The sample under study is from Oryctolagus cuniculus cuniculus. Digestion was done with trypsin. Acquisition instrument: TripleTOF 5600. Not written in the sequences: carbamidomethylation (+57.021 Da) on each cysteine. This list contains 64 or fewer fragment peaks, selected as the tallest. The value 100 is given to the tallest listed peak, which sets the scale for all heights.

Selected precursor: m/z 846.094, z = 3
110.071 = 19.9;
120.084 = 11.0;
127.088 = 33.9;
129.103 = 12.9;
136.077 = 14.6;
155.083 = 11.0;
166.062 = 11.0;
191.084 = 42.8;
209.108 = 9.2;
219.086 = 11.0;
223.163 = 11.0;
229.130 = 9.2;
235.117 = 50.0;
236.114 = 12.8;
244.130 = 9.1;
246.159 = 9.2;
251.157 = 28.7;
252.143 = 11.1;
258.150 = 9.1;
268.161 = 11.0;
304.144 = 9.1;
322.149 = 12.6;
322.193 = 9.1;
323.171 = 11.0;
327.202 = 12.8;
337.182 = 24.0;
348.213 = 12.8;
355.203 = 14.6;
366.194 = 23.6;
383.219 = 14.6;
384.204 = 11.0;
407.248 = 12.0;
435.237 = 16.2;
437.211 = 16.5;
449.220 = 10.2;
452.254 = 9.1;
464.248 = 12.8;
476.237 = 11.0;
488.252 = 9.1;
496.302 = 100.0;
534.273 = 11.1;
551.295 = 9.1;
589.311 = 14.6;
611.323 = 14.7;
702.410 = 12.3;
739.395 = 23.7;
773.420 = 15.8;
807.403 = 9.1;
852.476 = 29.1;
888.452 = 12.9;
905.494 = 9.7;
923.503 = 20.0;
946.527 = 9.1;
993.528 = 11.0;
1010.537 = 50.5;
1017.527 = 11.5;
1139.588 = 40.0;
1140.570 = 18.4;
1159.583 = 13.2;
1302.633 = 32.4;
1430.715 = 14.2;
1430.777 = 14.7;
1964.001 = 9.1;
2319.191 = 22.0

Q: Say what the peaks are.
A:
246.16,y2 +AR
383.22,y3 +H
496.30,y4 +L
611.32,y5 +D
739.40,y6 +Q
852.48,y7 +L
923.50,y8 +A
1010.54,y9 +S
1139.59,y10 +E
1302.63,y11 +Y
1430.72,y12 +K
1964.00,y17
1159.58,y21 2+
229.13,y2-NH3
366.19,y3-NH3
905.49,y8-H2O
993.53,y9-NH3
155.08,b2-CH4SO
191.08,a2
235.12,internal PH
244.13,internal DK
304.14,internal SPH-H2O
322.15,internal SPH
435.24,internal LSPH
452.25,internal PGLSP
589.31,internal PGLSPH
110.07,imm H
136.08,imm Y

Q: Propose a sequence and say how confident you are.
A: M[+15.9949]APGLSPHLADKYESALQDLHAR (very high)